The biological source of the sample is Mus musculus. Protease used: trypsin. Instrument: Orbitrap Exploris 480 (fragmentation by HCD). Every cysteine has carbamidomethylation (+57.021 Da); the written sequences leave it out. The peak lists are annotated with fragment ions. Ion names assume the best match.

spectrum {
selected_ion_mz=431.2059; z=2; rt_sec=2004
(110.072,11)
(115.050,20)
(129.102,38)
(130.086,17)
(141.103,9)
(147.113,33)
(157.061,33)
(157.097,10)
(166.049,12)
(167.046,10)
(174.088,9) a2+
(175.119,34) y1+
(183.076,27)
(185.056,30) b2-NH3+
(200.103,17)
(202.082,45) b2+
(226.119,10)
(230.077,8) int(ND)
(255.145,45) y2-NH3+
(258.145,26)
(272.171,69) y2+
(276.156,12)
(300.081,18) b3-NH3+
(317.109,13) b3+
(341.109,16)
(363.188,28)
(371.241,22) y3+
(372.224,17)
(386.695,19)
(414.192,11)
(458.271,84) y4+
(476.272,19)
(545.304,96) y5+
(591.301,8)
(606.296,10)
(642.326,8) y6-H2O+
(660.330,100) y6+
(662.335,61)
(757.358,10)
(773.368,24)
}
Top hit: SNDSSVPR (very strong, 99%)
Modifications: none | Precursor mass error: -1.8 ppm | Intensity explained: 53% | Bonds covered: 6 of 7 | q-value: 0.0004 | From protein: Sec1 family domain-containing protein 1 (Scfd1, Q8BRF7) | Location: 573-580 | Species: Mus musculus | Neutral mass: 860.397 Da